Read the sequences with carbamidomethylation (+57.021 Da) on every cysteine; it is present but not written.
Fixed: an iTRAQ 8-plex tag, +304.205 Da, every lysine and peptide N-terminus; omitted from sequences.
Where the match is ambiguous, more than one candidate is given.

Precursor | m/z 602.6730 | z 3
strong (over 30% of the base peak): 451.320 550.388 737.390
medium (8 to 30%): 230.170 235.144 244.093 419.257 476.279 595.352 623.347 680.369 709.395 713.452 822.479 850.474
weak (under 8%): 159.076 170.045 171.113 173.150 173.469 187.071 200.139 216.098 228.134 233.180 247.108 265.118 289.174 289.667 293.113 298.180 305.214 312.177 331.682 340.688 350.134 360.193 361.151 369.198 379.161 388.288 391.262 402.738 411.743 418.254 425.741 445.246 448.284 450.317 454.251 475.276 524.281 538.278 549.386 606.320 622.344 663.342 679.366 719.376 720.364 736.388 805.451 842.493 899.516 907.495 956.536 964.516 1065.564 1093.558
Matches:
  NGFGGIGGEYVK: 99%
PTMs: only the fixed ones
Calculated monoisotopic mass: 1804.9933 Da
Precursor error: +2.1 ppm
Share of listed intensity explained: 80%
Backbone bonds with an ion: 11 of 11
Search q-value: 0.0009
Ions assigned:
int(GE-CO): 159.076
int(GI): 171.113
int(GE): 187.071
int(GGI): 228.134
int(GGE): 244.093
int(EY-CO): 265.118
int(EY): 293.113
whole tag: 305.214
int(GEY): 350.134
a1: 391.262
b1: 419.257
a2: 448.284
y1: 451.320
b2: 476.279
y2: 550.388
a3: 595.352
b3-NH3: 606.320
b3: 623.347
b4-NH3: 663.342
b4: 680.369
a5: 709.395
y3: 713.452
b5-H2O: 719.376
b5-NH3: 720.364
b5: 737.390
a6: 822.479
y4: 842.493
b6: 850.474
y5: 899.516
b7: 907.495
y6: 956.536
b8: 964.516
a9: 1065.564
b9: 1093.558

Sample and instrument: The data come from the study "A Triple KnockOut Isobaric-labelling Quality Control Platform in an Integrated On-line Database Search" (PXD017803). The sample originates from Saccharomyces cerevisiae. The study presents a quality control platform for isobaric-tag (TMTpro) quantification built on a Triple Knock-Out yeast digest standard, in which knockout channels reveal ratio compression from ion interference. Labelled standard digests are acquired with different acquisition methods to compare interference and instrument performance. Digestion: trypsin. Fragmentation technique: HCD.